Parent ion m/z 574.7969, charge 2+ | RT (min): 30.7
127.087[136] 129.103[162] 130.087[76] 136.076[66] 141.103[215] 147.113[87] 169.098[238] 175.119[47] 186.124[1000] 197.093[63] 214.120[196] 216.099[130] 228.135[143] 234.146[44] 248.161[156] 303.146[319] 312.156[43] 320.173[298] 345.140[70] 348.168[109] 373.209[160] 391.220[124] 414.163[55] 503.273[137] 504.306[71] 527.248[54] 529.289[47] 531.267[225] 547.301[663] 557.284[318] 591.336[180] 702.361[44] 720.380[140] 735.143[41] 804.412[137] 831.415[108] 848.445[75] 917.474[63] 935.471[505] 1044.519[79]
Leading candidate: NVSQESLE[Methyl]TK, probability 0.90
Mods: methylation on E8
Calculated monoisotopic mass: 1147.5721 Da
Error: +6.2 ppm
From protein: Telomere-associated protein RIF1 (RIF1, Q5UIP0)
Position in protein: 1871-1880
Taxon: Homo sapiens
Ion assignments:
147.113 y1 +K
248.161 y2 +T
391.220 y3 +E[Methyl]
504.306 y4 +L
591.336 y5 +S
720.380 y6 +E
848.445 y7 +Q
935.471 y8 +S
214.120 b2 +NV
129.103 y1-H2O
130.087 y1-NH3
373.209 y3-H2O
831.415 y7-NH3
197.093 b2-NH3
186.124 a2
216.099 internal SQ
345.140 internal SQE

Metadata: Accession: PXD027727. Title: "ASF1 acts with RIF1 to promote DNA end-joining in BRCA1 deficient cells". The sample under study is from Homo sapiens. Conditions of this sample: strain: HEK293T; material: cells; genotype: SFB tag knock-in at endogenous RIF1 N-terminus; treatment: bait: SFB-RIF1; extract: chromatin fraction, tandem affinity purification. Proteolysis: trypsin. Measured on Q Exactive HF (HCD).